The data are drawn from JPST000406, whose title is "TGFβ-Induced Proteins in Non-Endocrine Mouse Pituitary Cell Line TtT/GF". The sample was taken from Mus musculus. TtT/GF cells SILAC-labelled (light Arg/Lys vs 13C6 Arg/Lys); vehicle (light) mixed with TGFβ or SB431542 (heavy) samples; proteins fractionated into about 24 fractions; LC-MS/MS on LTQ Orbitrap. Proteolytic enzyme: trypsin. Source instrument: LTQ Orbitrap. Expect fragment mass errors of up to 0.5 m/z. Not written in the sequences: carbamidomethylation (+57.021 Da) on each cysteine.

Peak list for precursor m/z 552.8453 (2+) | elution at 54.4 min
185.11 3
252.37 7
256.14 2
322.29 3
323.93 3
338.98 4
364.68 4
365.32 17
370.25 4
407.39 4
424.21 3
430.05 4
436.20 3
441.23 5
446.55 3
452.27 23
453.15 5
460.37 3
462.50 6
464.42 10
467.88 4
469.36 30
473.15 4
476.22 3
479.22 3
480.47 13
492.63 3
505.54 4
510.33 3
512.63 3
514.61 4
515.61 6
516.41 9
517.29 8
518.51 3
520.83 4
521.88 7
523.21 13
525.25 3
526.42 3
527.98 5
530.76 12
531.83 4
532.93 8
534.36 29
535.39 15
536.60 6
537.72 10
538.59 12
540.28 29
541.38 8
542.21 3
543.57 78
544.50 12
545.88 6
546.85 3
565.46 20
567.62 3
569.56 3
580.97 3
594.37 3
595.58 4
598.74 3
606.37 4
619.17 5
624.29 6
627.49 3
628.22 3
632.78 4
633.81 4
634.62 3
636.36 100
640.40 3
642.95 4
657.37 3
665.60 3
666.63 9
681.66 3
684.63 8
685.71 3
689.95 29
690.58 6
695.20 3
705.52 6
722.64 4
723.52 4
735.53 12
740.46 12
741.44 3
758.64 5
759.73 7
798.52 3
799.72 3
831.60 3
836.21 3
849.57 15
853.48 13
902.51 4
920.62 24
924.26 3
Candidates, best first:
1. ALANVATVLAR(+6) [99%]
Modifications: a heavy SILAC label on R11
Chemical formula: C42[13C]6H87N15O14
Theoretical neutral mass: 1103.6758 Da
Mass error: +0.2 ppm
Matched intensity: 48%
Cleavages seen: 8 of 10
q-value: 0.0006
From protein: Nicastrin (Ncstn, P57716)
Peak labels: 636.36 y6, 543.57 precursor-H2O^2+, 469.36 b5, 540.28 b6, 920.62 y9, 452.27 b5-NH3, 565.46 y5, 365.32 y3, 849.57 y8, 853.48 b9, 735.53 y7, 740.46 b8, 464.42 y4, 541.38 b6 M+1, 453.15 b5-NH3 M+1, 370.25 b4, 185.11 b2, 741.44 b8 M+1, 831.60 y8-H2O, 256.14 b3